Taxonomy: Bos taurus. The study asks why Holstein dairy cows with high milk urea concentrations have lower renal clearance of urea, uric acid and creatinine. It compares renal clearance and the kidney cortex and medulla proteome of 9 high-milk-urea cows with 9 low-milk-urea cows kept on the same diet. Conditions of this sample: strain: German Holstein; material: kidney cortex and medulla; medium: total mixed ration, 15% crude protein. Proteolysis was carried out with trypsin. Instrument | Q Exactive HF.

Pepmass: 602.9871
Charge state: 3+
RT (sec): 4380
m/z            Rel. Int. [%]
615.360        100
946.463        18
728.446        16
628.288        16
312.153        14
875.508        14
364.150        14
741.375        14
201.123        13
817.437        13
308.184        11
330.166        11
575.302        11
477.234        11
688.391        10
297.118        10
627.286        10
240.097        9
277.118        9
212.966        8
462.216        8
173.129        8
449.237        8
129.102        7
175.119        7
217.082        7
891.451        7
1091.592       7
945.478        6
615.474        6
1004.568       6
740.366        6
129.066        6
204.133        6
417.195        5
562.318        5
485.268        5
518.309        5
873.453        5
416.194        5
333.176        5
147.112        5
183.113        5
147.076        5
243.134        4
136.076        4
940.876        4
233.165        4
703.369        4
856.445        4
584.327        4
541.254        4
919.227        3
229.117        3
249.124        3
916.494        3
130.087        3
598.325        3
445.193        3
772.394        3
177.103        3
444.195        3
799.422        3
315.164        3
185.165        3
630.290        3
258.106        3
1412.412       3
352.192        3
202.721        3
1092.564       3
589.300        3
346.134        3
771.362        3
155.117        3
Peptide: KLQDFASTVELLEEGK (99%)
Modified residues: none
Molecular formula: C80H131N19O28
Precursor error: -0.9 ppm
Explained intensity: 19%
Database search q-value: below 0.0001
Neutral mass: 1805.939 Da
Labelled peaks:
- y1-18, 129.10
- y1-17, 130.09
- y1, 147.11
- y2, 204.13
- y3-18, 315.16
- y3, 333.18
- b6^2+, 352.19
- y4-17, 445.19
- y4, 462.22
- b4, 485.27
- y5, 575.30
- y6, 688.39
- b6, 703.37
- b7-18, 772.39
- y7-18, 799.42
- y7, 817.44
- b8-18, 873.45
- b8, 891.45
- y8, 916.49
Likely co-fragmented peptide: LSEFIPPVFR (2+), giving y1 175.12, b2 201.12, b3 330.17, b4 477.23, y4 518.31, y5 615.36, y6 728.45, y7 875.51, y9 1091.59